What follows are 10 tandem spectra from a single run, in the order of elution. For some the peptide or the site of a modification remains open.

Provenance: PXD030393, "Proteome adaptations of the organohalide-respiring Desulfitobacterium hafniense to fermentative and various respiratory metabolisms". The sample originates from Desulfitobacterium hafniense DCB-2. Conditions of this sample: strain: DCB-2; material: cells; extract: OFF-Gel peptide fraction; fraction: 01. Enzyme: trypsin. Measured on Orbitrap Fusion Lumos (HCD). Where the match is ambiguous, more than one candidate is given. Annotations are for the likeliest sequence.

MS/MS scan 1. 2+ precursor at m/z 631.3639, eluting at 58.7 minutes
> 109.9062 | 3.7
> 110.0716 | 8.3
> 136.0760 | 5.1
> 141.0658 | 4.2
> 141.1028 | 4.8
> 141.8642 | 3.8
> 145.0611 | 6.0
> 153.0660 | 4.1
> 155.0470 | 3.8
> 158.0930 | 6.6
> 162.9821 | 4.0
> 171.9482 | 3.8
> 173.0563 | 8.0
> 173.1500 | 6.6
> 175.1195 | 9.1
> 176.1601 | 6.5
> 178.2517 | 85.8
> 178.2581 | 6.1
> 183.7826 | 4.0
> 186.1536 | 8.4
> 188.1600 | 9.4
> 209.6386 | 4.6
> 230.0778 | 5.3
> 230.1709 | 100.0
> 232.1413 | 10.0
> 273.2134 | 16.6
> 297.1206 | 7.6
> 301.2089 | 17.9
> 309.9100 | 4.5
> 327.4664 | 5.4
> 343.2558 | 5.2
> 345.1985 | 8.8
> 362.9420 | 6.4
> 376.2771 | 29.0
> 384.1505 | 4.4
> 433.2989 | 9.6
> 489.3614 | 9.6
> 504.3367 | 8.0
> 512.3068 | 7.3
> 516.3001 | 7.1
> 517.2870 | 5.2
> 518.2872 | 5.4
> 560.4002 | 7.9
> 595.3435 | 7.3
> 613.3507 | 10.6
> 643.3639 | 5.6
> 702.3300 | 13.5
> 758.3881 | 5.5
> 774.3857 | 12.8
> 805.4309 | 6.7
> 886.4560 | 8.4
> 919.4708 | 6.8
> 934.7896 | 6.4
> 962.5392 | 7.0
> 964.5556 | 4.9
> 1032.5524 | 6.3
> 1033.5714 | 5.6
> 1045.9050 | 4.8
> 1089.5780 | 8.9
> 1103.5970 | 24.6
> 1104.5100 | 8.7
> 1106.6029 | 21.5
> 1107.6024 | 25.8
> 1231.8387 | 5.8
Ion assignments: tag ion 230.1709 | b1 343.2558 | y1 376.2771 | y2 433.2989 | y3 504.3367 | b4 643.3639 | b5 758.3881 | y6 805.4309 | b7 886.4560 | y7 919.4708
Putative IDs:
  (+229.16)-INGEDAGK(+229.16), probability 0.90
Calculated mass: 1260.7080 Da
Mass error: +4.2 ppm
From protein: Histidine kinase (Dhaf_0099, B8FY63)
Precursor neutral mass: 1260.713 Da
Order taken from the database: G3-E4

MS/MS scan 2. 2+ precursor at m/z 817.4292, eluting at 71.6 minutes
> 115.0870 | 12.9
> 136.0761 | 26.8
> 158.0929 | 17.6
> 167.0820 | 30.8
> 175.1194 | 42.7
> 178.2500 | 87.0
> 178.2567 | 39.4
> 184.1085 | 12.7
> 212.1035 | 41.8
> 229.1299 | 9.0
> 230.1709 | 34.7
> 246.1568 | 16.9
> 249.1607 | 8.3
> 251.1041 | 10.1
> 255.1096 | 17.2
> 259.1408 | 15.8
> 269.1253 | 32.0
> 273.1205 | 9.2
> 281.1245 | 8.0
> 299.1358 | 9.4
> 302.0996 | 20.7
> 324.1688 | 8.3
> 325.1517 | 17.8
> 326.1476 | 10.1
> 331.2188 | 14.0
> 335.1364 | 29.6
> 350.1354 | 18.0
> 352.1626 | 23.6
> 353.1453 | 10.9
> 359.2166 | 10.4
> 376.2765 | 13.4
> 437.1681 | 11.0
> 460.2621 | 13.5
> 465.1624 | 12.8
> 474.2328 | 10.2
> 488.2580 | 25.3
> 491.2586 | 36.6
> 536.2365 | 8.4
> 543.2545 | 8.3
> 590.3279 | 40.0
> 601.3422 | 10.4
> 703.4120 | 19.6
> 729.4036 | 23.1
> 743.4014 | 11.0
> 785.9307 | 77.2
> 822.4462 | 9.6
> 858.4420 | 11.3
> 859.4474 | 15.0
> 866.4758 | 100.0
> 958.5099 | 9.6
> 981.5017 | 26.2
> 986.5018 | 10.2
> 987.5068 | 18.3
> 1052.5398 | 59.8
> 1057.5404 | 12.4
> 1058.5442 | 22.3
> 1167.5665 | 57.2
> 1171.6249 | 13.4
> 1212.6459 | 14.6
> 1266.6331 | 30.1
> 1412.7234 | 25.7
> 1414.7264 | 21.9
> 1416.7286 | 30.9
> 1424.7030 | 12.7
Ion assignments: y1-NH3 158.0929 | y1 175.1194 | y2-NH3 229.1299 | tag ion 230.1709 | y2 246.1568 | a1 331.2188 | b1 359.2166 | a2 460.2621 | b2 488.2580 | b3 601.3422 | b4 729.4036 | b5 858.4420 | a6 958.5099 | b6 986.5018 | b7 1057.5404
Putative IDs:
  (+229.16)-EELQEQALAM(+15.99)AR, probability 0.90
Calculated mass: 1632.8344 Da
Mass error: +5.8 ppm
From protein: short-chain-enoyl-CoA hydratase (Dhaf_2856, B8FXG0)
Precursor neutral mass: 1632.844 Da
Order taken from the database: L8-M10

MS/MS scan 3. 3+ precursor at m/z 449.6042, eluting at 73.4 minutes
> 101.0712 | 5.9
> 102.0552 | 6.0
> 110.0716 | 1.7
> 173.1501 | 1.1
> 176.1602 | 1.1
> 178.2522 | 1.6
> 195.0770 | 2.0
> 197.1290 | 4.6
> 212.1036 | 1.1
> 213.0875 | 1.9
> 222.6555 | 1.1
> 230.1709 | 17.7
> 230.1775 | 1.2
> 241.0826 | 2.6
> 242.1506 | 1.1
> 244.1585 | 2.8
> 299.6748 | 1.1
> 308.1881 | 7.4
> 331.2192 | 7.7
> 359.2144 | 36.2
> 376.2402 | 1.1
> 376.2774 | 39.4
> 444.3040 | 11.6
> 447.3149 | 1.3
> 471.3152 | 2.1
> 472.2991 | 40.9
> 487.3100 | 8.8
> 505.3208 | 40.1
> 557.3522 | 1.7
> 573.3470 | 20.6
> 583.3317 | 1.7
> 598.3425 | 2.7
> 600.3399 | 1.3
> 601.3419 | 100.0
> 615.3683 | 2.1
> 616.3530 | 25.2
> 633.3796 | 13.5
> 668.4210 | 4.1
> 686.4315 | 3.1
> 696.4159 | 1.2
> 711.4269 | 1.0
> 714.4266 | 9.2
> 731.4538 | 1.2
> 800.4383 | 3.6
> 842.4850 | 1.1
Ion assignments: immonium Q 101.0712 | immonium E 102.0552 | tag ion 230.1709 | int IQ 242.1506 | y2-H2O++ 244.1585 | y3-H2O++ 308.1881 | a1 331.2192 | b1 359.2144 | y1 376.2774 | a2 444.3040 | b2 472.2991 | y2-H2O 487.3100 | y2 505.3208 | a3 573.3470 | b3-H2O 583.3317 | b3 601.3419 | y3-H2O 615.3683 | y3-NH3 616.3530 | y3 633.3796 | a4 686.4315 | b4-H2O 696.4159 | b4 714.4266 | b5 842.4850
Putative IDs:
  (+229.16)-EIEIQEK(+229.16), probability 0.99
Calculated mass: 1345.7859 Da
Mass error: +3.6 ppm
From protein: Band 7 protein (Dhaf_3314, B8G2I2)
Precursor neutral mass: 1345.791 Da
Order taken from the database: none

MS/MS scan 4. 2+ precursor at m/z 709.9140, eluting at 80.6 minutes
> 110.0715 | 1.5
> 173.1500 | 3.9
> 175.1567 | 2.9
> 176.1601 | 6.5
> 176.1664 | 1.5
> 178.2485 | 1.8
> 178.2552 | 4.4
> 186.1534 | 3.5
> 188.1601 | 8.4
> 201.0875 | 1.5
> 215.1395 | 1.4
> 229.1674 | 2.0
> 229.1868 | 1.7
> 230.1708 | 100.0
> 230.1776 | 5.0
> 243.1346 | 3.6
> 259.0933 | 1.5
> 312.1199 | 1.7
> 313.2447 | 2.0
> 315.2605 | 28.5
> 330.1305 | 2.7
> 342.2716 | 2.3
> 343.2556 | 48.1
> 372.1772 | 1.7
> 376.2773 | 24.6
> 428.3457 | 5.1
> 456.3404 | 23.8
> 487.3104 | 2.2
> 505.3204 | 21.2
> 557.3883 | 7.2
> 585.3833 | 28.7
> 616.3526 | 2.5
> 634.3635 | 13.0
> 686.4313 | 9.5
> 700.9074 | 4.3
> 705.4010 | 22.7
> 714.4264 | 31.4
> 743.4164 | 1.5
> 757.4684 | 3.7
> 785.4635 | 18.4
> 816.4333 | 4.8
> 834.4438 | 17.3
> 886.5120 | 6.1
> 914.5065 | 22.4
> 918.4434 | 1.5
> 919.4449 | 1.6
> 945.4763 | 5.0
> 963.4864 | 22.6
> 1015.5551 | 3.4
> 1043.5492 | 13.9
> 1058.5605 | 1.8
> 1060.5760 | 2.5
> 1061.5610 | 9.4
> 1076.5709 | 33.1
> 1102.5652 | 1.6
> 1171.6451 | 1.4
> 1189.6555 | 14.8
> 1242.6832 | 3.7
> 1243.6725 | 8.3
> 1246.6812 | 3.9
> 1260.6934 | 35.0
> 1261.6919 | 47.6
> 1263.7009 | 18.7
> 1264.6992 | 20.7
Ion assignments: int EA 201.0875 | int LE-CO 215.1395 | tag ion 230.1708 | int LE 243.1346 | int EE 259.0933 | int EEA-H2O 312.1199 | a1 315.2605 | int EEA 330.1305 | b1 343.2556 | int LEE 372.1772 | y1 376.2773 | a2 428.3457 | b2 456.3404 | y2-H2O 487.3104 | y2 505.3204 | a3 557.3883 | b3 585.3833 | y3-H2O 616.3526 | y3 634.3635 | a4 686.4313 | parent-H2O++ 700.9074 | y4 705.4010 | b4 714.4264 | a5 757.4684 | b5 785.4635 | y5-H2O 816.4333 | y5 834.4438 | a6 886.5120 | b6 914.5065 | y6-H2O 945.4763 | y6 963.4864 | a7 1015.5551 | b7 1043.5492 | y7-H2O 1058.5605 | y7 1076.5709
Putative IDs:
  (+229.16)-LLEEAEEK(+229.16), probability 0.99
Calculated mass: 1417.8070 Da
Mass error: +4.5 ppm
From protein: tRNA-2-methylthio-N(6)-dimethylallyladenosine synthase (miaB, Q24X58)
Precursor neutral mass: 1417.813 Da
Order taken from the database: none

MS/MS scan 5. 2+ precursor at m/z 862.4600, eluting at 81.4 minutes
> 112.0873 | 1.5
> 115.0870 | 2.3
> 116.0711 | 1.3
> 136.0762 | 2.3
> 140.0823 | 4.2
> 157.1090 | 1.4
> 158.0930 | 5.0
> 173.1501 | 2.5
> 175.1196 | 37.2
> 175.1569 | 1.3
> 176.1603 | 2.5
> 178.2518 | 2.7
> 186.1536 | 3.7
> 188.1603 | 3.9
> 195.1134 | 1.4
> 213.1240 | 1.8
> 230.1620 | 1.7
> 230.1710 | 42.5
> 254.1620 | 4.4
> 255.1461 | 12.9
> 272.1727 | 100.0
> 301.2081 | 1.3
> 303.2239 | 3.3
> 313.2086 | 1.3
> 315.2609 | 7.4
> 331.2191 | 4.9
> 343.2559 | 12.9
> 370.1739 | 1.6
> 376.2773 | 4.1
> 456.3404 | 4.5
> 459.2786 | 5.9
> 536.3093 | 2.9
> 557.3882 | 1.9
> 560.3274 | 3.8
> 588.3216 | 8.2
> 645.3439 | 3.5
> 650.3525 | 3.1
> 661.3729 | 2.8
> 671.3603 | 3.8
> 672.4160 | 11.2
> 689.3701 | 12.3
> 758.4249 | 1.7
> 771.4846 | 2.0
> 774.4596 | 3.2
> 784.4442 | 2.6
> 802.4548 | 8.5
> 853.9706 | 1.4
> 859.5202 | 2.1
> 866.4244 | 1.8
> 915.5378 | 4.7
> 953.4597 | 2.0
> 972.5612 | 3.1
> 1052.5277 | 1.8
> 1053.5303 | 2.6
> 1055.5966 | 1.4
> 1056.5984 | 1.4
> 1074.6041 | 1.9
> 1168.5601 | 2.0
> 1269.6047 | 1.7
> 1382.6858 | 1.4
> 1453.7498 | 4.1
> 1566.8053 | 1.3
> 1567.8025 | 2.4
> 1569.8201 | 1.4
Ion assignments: immonium R-NH3 112.0873 | immonium Y 136.0762 | y1-H2O 157.1090 | y1-NH3 158.0930 | y1 175.1196 | tag ion 230.1710 | y2-H2O 254.1620 | y2-NH3 255.1461 | y2 272.1727 | a1 303.2239 | b1 331.2191 | y3-NH3 370.1739 | b2 459.2786 | a3 560.3274 | b3 588.3216 | a4 661.3729 | b4-H2O 671.3603 | b4 689.3701 | a5 774.4596 | b5-H2O 784.4442 | b5 802.4548 | b6 915.5378 | b7 972.5612 | b8-H2O 1055.5966 | b8-H2O isotope 1056.5984
Putative IDs:
  (+229.16)-TQETLLGTYTDPR, probability 0.99
Calculated mass: 1722.8991 Da
Mass error: +3.7 ppm
From protein: HipA-like C-terminal domain-containing protein (Dhaf_4948, B8G0K5)
Precursor neutral mass: 1722.905 Da
Order taken from the database: T8-D11

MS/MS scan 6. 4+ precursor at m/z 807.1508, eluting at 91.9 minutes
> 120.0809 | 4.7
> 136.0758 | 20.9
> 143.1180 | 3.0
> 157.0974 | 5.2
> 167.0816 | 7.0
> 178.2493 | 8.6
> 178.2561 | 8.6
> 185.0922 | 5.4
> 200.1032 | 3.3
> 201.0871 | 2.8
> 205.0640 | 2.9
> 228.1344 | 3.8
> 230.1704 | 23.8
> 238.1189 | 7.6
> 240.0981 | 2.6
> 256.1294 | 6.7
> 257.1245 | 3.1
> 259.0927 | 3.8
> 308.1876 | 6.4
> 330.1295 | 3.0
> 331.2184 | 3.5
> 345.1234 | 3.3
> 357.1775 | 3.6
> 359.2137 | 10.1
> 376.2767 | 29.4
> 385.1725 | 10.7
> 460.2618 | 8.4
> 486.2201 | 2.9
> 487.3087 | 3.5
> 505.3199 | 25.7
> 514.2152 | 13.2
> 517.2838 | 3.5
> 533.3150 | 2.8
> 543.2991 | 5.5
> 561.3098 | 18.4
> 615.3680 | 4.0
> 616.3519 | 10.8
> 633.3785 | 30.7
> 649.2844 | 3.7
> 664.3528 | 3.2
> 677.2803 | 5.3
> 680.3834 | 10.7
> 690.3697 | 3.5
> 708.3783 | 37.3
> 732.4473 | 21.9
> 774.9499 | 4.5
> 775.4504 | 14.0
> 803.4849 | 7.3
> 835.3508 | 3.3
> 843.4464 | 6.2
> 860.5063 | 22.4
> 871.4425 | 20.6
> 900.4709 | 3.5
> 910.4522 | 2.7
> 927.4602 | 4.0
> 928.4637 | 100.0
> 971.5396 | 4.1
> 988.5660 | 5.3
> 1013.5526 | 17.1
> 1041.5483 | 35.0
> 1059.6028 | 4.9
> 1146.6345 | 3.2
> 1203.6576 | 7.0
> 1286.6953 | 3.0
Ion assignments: immonium F 120.0809 | immonium Y 136.0758 | int PS-CO 157.0974 | int PS-H2O 167.0816 | int PS 185.0922 | int AQ 200.1032 | int AE 201.0871 | int M(+15.99)G 205.0640 | int VQ 228.1344 | tag ion 230.1704 | int PSA-H2O 238.1189 | int PSA 256.1294 | int AQG 257.1245 | int EE 259.0927 | y3-H2O++ 308.1876 | int AEE 330.1295 | a1 331.2184 | int VQE 357.1775 | b1 359.2137 | y1 376.2767 | int PSAE 385.1725 | b2 460.2618 | y2-H2O 487.3087 | y2 505.3199 | int PSAEE 514.2152 | a3 533.3150 | b3-H2O 543.2991 | b3 561.3098 | y3-H2O 615.3680 | y3-NH3 616.3519 | y3 633.3785 | int PSAEEY 677.2803 | a4 680.3834 | b4-H2O 690.3697 | b4 708.3783 | y4 732.4473 | y5 803.4849 | a5 843.4464 | y6 860.5063 | b5 871.4425 | a6 900.4709 | b6-H2O 910.4522 | b6 928.4637 | y7-NH3 971.5396 | y7 988.5660 | a7 1013.5526 | b7 1041.5483 | y8 1059.6028 | y9 1146.6345 | y10 1203.6576 | y11-CH4SO 1286.6953
Putative IDs:
  (+229.16)-ETTFYGIPSAEEYSAM(+15.99)GSAQGAVQEK(+229.16), probability 0.99
Calculated mass: 3224.5589 Da
Mass error: +4.7 ppm
From protein: Uncharacterized protein (Dhaf_0992, B8FYG5)
Precursor neutral mass: 3224.574 Da
Order taken from the database: P8-M16

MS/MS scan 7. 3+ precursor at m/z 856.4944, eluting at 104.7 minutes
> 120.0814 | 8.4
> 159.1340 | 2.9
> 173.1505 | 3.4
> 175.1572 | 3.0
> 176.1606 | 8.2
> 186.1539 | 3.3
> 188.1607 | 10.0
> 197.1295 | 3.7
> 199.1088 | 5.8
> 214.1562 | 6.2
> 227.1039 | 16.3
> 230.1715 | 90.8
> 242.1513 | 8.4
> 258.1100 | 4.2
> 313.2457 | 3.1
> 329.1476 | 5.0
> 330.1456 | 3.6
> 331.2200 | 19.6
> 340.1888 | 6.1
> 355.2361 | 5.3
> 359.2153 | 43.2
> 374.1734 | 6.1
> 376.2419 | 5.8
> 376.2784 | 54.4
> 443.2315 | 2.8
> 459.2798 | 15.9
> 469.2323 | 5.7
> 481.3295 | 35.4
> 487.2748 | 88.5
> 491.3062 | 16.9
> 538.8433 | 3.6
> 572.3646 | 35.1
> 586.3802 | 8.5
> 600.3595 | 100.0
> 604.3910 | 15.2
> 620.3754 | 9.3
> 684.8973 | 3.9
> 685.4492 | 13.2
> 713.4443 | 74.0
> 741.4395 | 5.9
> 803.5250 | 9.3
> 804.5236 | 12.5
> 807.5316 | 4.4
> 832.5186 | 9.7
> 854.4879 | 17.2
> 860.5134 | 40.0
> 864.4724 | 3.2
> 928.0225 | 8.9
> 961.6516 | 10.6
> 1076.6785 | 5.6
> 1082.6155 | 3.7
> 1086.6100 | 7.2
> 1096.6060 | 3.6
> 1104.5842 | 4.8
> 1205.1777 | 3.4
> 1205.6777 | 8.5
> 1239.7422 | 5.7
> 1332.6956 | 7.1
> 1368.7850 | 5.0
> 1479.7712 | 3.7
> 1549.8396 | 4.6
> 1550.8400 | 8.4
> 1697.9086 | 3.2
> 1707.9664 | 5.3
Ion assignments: immonium F 120.0814 | int PE-CO 199.1088 | int QL-CO 214.1562 | int PE 227.1039 | tag ion 230.1715 | int QL 242.1513 | a1 331.2200 | int PEI 340.1888 | int QLI 355.2361 | b1 359.2153 | int FPE 374.1734 | y1 376.2784 | a2 459.2798 | int PEIE 469.2323 | y4++ 481.3295 | b2 487.2748 | y2 491.3062 | y5++ 538.8433 | a3 572.3646 | y3-H2O 586.3802 | b3 600.3595 | y3 604.3910 | y6++ 620.3754 | y7++ 684.8973 | a4 685.4492 | b4 713.4443 | y8++ 741.4395 | a5 832.5186 | y10++ 854.4879 | b5 860.5134 | y11++ 928.0225 | y4 961.6516 | y5 1076.6785 | b7 1086.6100 | b14++ 1096.6060 | y6 1239.7422 | y7 1368.7850 | y10 1707.9664
Putative IDs:
  (+229.16)-EQLIFPEIEYDK(+229.16)IDK(+229.16), probability 0.99
Calculated mass: 2566.4503 Da
Mass error: +4.3 ppm
From protein: Large ribosomal subunit protein uL5 (rplE, B8G1X8)
Precursor neutral mass: 2566.461 Da
Order taken from the database: P6-E7

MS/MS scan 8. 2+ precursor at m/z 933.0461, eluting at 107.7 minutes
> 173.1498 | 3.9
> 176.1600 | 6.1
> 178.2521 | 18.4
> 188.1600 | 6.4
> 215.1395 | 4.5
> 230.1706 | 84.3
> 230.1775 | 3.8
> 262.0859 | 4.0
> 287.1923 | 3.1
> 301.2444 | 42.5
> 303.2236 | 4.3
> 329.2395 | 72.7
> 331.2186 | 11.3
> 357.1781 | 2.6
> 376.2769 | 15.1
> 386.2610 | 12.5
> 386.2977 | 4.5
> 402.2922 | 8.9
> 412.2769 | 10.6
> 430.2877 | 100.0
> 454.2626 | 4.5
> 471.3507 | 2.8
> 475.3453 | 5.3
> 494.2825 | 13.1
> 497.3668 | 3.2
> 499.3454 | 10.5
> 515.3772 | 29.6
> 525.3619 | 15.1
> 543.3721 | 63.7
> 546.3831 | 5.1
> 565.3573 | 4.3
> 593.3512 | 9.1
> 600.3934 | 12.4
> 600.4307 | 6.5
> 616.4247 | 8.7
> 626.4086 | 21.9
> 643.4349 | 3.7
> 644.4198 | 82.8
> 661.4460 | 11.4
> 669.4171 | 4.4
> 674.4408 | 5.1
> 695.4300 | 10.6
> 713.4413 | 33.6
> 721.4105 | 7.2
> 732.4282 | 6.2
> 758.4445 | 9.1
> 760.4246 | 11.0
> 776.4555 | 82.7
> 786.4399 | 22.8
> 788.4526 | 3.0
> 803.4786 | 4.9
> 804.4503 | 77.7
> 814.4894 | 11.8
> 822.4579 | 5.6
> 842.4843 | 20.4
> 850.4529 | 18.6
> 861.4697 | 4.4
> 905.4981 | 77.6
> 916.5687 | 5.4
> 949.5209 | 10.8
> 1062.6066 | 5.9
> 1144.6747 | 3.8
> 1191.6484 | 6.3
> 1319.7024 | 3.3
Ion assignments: tag ion 230.1706 | a1 303.2236 | b1 331.2186 | y1 376.2769 | y2 475.3453 | b2 494.2825 | y3 546.3831 | a3 565.3573 | b3 593.3512 | y4 674.4408 | b4 721.4105 | y5 803.4786 | a5 822.4579 | b5 850.4529 | y6 916.5687 | b6 949.5209 | b7 1062.6066 | y8 1144.6747 | b8 1191.6484 | b9 1319.7024
Putative IDs:
  (+229.16)-TYVQEVLEQAVK(+229.16), probability 0.90
Calculated mass: 1864.0712 Da
Mass error: +3.5 ppm
From protein: Glutamate dehydrogenase (Dhaf_4852, B8G0B1)
Precursor neutral mass: 1864.078 Da
Order taken from the database: none

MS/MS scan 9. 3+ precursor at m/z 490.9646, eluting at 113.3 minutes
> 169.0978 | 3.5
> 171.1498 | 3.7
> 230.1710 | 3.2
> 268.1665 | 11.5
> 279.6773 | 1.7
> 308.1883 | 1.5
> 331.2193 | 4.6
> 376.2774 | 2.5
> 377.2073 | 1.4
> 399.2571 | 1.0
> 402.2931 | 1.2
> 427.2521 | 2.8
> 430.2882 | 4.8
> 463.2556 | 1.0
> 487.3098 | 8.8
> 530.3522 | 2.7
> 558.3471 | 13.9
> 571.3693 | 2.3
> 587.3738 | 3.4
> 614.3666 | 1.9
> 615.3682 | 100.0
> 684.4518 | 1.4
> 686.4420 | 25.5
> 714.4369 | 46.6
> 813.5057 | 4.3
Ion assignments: tag ion 230.1710 | b3 571.3693 | b4 684.4518
Putative IDs:
  (+229.16)-LVELIQEEIR, probability 0.60
Precursor neutral mass: 1469.872 Da

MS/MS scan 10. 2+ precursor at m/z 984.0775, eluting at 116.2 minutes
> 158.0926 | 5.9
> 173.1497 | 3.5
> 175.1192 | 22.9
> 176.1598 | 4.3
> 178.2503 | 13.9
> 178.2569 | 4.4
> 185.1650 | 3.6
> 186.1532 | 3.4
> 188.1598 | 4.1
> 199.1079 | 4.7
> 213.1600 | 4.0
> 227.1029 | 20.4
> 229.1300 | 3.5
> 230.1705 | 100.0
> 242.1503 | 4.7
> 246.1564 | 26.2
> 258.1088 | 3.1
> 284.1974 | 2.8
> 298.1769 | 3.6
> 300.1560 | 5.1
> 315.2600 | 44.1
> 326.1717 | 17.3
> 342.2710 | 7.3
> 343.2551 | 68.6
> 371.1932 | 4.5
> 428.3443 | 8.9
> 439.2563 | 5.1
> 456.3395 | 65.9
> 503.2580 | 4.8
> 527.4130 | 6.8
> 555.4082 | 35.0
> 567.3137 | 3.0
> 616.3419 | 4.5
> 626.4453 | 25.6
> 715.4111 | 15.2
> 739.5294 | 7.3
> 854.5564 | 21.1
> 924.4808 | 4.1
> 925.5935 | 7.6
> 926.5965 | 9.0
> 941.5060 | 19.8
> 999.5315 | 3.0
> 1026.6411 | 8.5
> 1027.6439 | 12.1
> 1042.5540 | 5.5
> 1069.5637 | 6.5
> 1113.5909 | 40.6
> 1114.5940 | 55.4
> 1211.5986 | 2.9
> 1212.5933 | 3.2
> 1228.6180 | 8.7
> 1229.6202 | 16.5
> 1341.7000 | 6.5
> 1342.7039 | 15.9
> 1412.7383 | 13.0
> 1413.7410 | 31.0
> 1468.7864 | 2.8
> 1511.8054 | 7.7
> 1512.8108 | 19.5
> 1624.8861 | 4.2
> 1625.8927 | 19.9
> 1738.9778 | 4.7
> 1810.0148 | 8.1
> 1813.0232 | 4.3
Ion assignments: y1-NH3 158.0926 | y1 175.1192 | int LV-CO 185.1650 | int TP 199.1079 | int LV 213.1600 | int PE 227.1029 | y2-NH3 229.1300 | tag ion 230.1705 | int LQ 242.1503 | y2 246.1564 | int QE 258.1088 | int LVA 284.1974 | int ALD 300.1560 | a1 315.2600 | int PEV 326.1717 | b1 343.2551 | int LQE 371.1932 | a2 428.3443 | int PEVL 439.2563 | b2 456.3395 | y4 503.2580 | a3 527.4130 | b3 555.4082 | int PEVLQ 567.3137 | y5 616.3419 | b4 626.4453 | y6 715.4111 | b5 739.5294 | b6 854.5564 | y8-NH3 924.4808 | b7 925.5935 | b7 isotope 926.5965 | y8 941.5060 | b8 1026.6411 | y9 1042.5540 | y10 1113.5909 | y10 isotope 1114.5940 | y11-NH3 1211.5986 | y11-NH3 isotope 1212.5933 | y11 1228.6180 | y12 1341.7000 | y13 1412.7383 | y14 1511.8054 | y15 1624.8861
Putative IDs:
  (+229.16)-ILVALDATPEVLQEAR, probability 0.99
Calculated mass: 1966.1302 Da
Mass error: +5.2 ppm
From protein: GTP cyclohydrolase 1 type 2 homolog (Dhaf_4214, B8FTX9)
Precursor neutral mass: 1966.140 Da
Order taken from the database: P9-E10, Q13-E14